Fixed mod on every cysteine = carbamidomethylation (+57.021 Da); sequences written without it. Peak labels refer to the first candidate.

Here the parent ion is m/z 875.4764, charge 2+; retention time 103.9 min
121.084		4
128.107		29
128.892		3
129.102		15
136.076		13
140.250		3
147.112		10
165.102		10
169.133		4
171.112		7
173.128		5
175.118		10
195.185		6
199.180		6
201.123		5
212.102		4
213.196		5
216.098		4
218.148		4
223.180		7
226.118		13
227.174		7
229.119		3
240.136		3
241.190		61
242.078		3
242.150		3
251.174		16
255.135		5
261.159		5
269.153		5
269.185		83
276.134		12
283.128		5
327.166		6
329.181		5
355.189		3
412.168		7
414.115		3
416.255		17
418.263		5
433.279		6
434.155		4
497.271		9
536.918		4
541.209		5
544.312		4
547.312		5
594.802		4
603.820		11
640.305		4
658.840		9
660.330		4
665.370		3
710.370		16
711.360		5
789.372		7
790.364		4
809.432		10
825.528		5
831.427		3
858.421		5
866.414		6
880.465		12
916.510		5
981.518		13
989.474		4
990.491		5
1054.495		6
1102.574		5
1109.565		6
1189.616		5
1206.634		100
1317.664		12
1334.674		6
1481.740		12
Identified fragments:
y1: 147.112
y2: 218.148
y4: 418.263
y5: 547.312
y6: 710.370
y7: 809.432
y8: 880.465
y9: 981.518
y10: 1109.565
y11: 1206.634
y11++: 603.820
y12: 1334.674
y13: 1481.740
b2: 269.185
b3: 416.255
b4: 544.312
y1-H2O: 129.102
y2-NH3: 201.123
y11-NH3: 1189.616
y11-H2O++: 594.802
y12-NH3: 1317.664
y12-H2O++: 658.840
b2-H2O: 251.174
a1: 128.107
a2: 241.190
AV internal: 171.112
QP internal: 226.118
LF internal: 261.159
FQ internal: 276.134
PQT internal: 327.166
PQTAV internal: 497.271
PQTAVY internal: 660.330
Y immonium: 136.076
Leading candidate: (ac)-ILFQPQTAVYESLAK
Posterior probability: 80%

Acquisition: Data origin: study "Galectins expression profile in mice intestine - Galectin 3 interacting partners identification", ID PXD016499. Organism: Mus musculus. Sample details: strain: C57BL/6; material: jejunum enterocytes. Digestion of the proteins employed trypsin. Tandem mass spectra were obtained by HCD.